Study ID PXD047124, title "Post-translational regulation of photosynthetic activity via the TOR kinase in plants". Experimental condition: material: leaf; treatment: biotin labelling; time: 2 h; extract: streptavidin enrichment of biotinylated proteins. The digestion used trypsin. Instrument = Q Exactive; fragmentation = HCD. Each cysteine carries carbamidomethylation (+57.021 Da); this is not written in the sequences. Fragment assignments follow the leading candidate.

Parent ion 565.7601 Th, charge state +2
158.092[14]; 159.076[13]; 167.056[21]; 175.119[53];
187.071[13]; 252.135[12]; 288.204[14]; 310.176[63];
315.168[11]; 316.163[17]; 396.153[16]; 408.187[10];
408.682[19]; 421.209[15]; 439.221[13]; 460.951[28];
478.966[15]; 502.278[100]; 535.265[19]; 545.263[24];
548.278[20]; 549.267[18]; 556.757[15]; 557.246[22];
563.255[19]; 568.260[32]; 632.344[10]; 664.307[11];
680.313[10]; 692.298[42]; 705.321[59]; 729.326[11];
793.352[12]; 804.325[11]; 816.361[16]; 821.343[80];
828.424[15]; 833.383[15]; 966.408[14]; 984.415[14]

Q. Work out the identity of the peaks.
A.
821.343,b7
310.176,y2
705.321,y5
692.298,b6
568.260,y4
557.246,precursor-17(2+)
535.265,a5
563.255,b5
408.682,y6-17(2+)
816.361,y6-17
396.153,HEE internal
833.383,y6
421.209,y3-18
556.757,precursor-18(2+)
966.408,b8-18
984.415,b8
439.221,y3
793.352,a7
664.307,a6
804.325,b7-17
315.168,SVQ internal
408.187,b4-18

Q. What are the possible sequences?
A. [Gln->pyro-Glu]-QSVQHEEYK (prob. 99%)

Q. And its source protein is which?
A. VAMP-like protein YKT61 (LOC104218412, A0A1U7VGJ5, Nicotiana sylvestris), residues 59 to 67; it is shared, with other genes numbering 2.

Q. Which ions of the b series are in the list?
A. b5, b6, b7 and b8.

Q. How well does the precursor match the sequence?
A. Expected m/z 565.7593; deviation +1.5 ppm.